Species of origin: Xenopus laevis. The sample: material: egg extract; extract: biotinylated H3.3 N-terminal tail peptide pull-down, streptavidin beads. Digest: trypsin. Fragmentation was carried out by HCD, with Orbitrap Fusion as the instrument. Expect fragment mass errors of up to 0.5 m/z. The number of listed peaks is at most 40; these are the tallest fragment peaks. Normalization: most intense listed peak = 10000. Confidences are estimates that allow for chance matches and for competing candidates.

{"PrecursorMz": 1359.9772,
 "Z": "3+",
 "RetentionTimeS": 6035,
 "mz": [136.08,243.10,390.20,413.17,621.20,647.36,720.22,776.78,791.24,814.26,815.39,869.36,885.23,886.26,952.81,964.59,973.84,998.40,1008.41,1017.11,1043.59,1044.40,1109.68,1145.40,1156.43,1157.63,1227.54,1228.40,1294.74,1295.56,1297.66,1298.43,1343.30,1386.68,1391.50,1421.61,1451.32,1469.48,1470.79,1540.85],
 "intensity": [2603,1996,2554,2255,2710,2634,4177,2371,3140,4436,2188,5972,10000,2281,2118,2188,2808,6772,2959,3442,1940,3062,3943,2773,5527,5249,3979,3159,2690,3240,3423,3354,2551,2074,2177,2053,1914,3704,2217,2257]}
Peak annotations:
390.20 y3
814.26 y7
885.23 y8
998.40 y9
1156.43 y11
1227.54 y12
1469.48 y14
720.22 b6
1295.56 b12
973.84 b19++
1017.11 b20++
1540.85 b31++
1421.61 b14-H2O
964.59 b19-H2O++
1043.59 b21-H2O++
621.20 a5
1008.41 b20-NH3++ or b20-H2O++
136.08 imm(Y)
815.39 y7 iso1
886.26 y8 iso1
1228.40 y12 iso1
Sequence: YRSELAGYGNLASGYSGQASALASYANQASALASSYSSQR - strong
Precursor error: -0.1 ppm
Cleavages seen: 11 of 39
Measured neutral mass: 4076.910 Da